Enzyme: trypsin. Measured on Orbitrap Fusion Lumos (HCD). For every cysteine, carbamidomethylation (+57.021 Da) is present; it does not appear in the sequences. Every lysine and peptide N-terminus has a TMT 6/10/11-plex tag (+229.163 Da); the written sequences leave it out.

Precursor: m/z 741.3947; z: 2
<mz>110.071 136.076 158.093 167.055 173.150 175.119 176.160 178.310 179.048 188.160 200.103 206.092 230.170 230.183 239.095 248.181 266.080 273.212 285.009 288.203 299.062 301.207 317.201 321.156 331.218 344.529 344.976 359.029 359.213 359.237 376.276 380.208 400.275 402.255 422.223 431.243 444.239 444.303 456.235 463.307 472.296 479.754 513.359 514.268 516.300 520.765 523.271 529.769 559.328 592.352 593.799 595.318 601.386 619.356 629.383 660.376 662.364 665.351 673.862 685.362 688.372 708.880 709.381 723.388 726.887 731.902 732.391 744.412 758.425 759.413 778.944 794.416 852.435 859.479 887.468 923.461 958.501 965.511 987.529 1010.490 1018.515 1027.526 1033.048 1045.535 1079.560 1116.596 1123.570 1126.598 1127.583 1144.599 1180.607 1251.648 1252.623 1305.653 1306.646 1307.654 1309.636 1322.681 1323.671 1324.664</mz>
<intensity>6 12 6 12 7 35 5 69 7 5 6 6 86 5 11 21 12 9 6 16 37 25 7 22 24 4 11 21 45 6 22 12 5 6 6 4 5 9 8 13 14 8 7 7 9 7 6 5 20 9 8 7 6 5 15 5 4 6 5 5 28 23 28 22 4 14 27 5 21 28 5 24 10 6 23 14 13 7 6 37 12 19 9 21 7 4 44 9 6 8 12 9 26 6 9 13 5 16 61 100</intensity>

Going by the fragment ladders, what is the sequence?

The neutral mass calculated from the precursor m/z 741.3947 and charge 2+ is 1480.775 Da.

Take water plus a proton (19.018) as the start and read the y series from the C-terminus:
y1 175.119: +156.101 = R
y? 595.318: +420.199 = an unassigned stretch
y? 794.416: +199.098 = a gap, perhaps A + Q
y? 923.461: +129.045 = E
y? 1010.490: +87.029 = S
y? 1123.570: +113.080 = L/I
Delta mass, final y ion to intact peptide (MH+): 358.21 = E with the terminal +229.16

b ladder (N-terminus first), start = proton (1.007):
b1 359.213: +358.206 = E with the terminal +229.16
b2 472.296: +113.083 = L/I
b3 559.328: +87.032 = S
b4 688.372: +129.044 = E
b5 759.413: +71.041 = A
b6 887.468: +128.055 = Q
b7 958.501: +71.033 = A
b8 1045.535: +87.034 = S
b9 1144.599: +99.064 = V
b10 1307.654: +163.055 = Y
Between the last b ion and the whole peptide (MH+ - H2O): 156.12 = R

For the matched peptide, EISEAQASVYR, the calculated mass is 1480.772 Da. The steps do not tell L from I, so the letters chosen there are not shown by the ladders.

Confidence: very strong
Annotation:
m/z 175.119: y1
m/z 595.318: y5
m/z 794.416: y7
m/z 923.461: y8
m/z 1010.490: y9
m/z 1123.570: y10
m/z 359.213: b1
m/z 472.296: b2
m/z 559.328: b3
m/z 688.372: b4
m/z 759.413: b5
m/z 887.468: b6
m/z 958.501: b7
m/z 1045.535: b8
m/z 1144.599: b9
m/z 1307.654: b10
m/z 158.093: y1-NH3
m/z 321.156: y2-NH3
m/z 1027.526: b8-H2O
m/z 1126.598: b9-H2O
m/z 1127.583: b9-NH3
m/z 331.218: a1
m/z 444.303: a2
m/z 660.376: a4
m/z 732.391: prec-H2O++
m/z 136.076: immonium Y
m/z 230.170: cleaved tag
Looks chimeric with: ATNLEMESK (2+), giving y1 376.276, b2 402.255, y2 463.307, b3 516.300, y3 592.352, b4 629.383, y4 723.388, b5 758.425, y5 852.435, y6 965.511, y7 1079.560, y8 1180.607